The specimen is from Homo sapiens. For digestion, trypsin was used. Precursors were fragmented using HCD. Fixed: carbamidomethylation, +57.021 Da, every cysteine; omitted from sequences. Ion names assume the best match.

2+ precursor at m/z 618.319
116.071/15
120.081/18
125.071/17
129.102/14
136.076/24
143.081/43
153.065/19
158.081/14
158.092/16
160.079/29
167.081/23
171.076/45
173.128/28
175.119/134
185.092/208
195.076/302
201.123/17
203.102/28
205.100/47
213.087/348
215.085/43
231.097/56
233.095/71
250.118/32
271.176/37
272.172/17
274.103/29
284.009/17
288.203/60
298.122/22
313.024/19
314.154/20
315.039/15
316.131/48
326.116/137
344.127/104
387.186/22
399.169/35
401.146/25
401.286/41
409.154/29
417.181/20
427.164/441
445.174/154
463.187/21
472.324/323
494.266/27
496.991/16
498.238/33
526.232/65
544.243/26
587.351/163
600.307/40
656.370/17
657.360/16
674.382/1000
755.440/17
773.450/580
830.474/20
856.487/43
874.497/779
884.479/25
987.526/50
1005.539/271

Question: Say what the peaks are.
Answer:
y1-NH3 158.092
int. TV-CO 173.128
y1 175.119
int. TV 201.123
a2 203.102
int. TM-CO 205.100
b2-H2O 213.087
int. TM-H2O 215.085
b2 231.097
int. TM 233.095
y2-NH3 271.176
int. SDA 274.103
y2 288.203
b3-H2O 344.127
int. SDAI 387.186
y3 401.286
b4-H2O 445.174
b4 463.187
y4 472.324
y9-H2O++ 494.266
b5-H2O 544.243
y5 587.351
y6-H2O 656.370
y6-NH3 657.360
y6 674.382
y7-H2O 755.440
y7 773.450
y8-H2O 856.487
y8 874.497
y9-H2O 987.526
y9 1005.539

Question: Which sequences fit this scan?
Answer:
1. [Acetyl]-STMTVSDAILR [0.99]

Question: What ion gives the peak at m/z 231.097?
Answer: mz=231.097; ion=b2; description=the first 2 residues (ST), charge 1+

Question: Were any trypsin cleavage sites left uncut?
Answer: No missed cleavages.

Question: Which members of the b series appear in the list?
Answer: b2 and b4.